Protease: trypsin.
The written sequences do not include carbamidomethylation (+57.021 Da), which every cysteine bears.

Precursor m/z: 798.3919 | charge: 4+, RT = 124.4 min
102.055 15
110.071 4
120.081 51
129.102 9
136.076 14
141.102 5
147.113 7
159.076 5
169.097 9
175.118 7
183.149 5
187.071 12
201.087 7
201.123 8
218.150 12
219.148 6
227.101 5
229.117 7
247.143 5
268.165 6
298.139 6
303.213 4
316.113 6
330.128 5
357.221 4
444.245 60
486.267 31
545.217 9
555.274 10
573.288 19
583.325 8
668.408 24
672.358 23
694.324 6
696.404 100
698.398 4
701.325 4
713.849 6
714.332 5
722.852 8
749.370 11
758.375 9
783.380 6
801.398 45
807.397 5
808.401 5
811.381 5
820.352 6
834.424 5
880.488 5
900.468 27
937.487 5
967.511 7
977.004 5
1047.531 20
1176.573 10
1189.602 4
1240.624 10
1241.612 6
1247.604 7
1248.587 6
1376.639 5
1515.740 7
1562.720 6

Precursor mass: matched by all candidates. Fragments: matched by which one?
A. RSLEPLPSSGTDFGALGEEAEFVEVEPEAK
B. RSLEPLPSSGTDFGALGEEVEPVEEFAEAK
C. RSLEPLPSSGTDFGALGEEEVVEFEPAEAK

A: RSLEPLPSSGTDFGALGEEAEFVEVEPEAK.

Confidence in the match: 0.99
Ions assigned: immonium E at 102.055, immonium F at 120.081, y1-H2O at 129.102, y1 at 147.113, GT internal at 159.076, GE internal at 187.071, EA internal at 201.087, y2-NH3 at 201.123, y2 at 218.150, FV-CO internal at 219.148, EP internal at 227.101, VE internal at 229.117, FV internal at 247.143, PEA internal at 298.139, GEE internal at 316.113, EEA internal at 330.128, b3 at 357.221, y4 at 444.245, b4 at 486.267, PSSGTD internal at 545.217, y5-H2O at 555.274, y5 at 573.288, b5 at 583.325, a6 at 668.408, y6 at 672.358, b6 at 696.404, b14-H2O++ at 713.849, b14++ at 722.852, b15-H2O++ at 749.370, b15++ at 758.375, y7-H2O at 783.380, y7 at 801.398, b17-H2O++ at 834.424, b8 at 880.488, y8 at 900.468, b9 at 967.511, y9 at 1047.531, y10 at 1176.573, b12 at 1240.624, y11 at 1247.604, b15 at 1515.740, y14 at 1562.720